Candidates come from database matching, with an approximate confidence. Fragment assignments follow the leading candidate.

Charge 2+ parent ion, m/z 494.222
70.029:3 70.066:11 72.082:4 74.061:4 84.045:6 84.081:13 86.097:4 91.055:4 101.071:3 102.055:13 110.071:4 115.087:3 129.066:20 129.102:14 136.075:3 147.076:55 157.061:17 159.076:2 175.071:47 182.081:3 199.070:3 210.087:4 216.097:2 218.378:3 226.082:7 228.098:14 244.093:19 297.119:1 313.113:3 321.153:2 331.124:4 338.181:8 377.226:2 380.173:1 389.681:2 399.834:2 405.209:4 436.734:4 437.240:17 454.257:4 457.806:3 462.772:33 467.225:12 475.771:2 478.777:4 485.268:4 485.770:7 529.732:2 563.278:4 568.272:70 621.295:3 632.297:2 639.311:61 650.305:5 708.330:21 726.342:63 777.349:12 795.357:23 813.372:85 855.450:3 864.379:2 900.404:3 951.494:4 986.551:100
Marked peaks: y1 +Y at 182.081, y2 +R at 338.181, y3 +E at 467.225, y4 +T at 568.272, y5 +A at 639.311, y6 +S at 726.342, y7 +S at 813.372, y8 +S at 900.404, b2 +SS at 175.071, y2-NH3 at 321.153, y5-H2O at 621.295, y6-H2O at 708.330, y7-H2O at 795.357, b2-H2O at 157.061, b3-H2O at 244.093, b4-H2O at 331.124, a2 at 147.076, internal-SA at 159.076, Imm-T at 74.061, Imm-E-H2O at 84.045, Imm-E at 102.055, Imm-Y at 136.075
Best hit: SSSSATERY
Probability: 99%
Lower-ranked matches: none
Share of listed intensity explained: 60%
Bonds covered: 8 of 8
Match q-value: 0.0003
Residues whose order the peaks leave open: none

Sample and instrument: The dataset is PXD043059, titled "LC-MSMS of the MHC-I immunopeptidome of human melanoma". Material from Homo sapiens was analysed. Experimental condition: extract: MHC class I immunoprecipitated peptides. Was there a digestion step? No, the peptides were measured without protease treatment. What were the spectra measured on? orbitrap.